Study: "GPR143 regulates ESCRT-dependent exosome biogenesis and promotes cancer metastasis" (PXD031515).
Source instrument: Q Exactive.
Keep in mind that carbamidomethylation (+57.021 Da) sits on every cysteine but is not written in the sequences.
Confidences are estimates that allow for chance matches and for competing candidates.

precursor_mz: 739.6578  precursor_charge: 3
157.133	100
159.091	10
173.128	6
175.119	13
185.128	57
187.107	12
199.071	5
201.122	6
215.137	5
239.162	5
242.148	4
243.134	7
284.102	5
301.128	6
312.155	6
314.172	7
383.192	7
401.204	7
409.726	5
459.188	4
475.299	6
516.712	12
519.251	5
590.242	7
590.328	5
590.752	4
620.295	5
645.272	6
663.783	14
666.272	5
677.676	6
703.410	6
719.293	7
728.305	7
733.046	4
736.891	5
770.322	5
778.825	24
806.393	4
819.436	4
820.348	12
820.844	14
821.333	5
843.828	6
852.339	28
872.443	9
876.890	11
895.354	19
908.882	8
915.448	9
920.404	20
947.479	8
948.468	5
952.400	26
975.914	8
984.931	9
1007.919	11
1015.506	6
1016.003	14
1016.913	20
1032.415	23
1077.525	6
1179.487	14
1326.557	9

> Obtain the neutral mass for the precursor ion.
2215.952 Da, i.e. (m/z − 1.00728) × 3.

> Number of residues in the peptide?
Its length is 18 residues.

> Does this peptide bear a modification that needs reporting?
Yes, the peptide has oxidation on M6.

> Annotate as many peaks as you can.
157.133 -> a2 | 173.128 -> int(SL-28) | 175.119 -> y1 | 185.128 -> b2 | 201.122 -> int(SL) | 215.137 -> int(LE-28) | 243.134 -> int(LE) | 314.172 -> b3 | 383.192 -> b4-18 | 401.204 -> b4 | 516.712 -> y8^2+ | 519.251 -> y4 | 590.242 -> y9^2+ | 590.752 -> y9^2+ 13C | 620.295 -> y5 | 663.783 -> y10^2+ | 719.293 -> y11-18^2+ | 728.305 -> y11^2+ | 770.322 -> y12-17^2+ | 778.825 -> y12^2+ | 820.348 -> y13-64^2+ | 820.844 -> y13-64^2+ 13C | 821.333 -> y13-64^2+ 13C2 | 843.828 -> y13-17^2+ | 852.339 -> y13^2+ | 876.890 -> y14-64^2+ | 895.354 -> y7 | 908.882 -> y14^2+ | 920.404 -> y15-64^2+ | 952.400 -> y15^2+ | 984.931 -> y16-64^2+ | 1007.919 -> y16-18^2+ | 1016.913 -> y16^2+ | 1032.415 -> y8 | 1179.487 -> y9 | 1326.557 -> y10

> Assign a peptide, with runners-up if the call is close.
  ALESLM[Oxidation]TEFFHDCTTNER (99%)

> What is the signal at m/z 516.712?
The annotation at m/z 516.712 is y8^2+, which stands for the last 8 residues (HDCTTNER), charge 2+.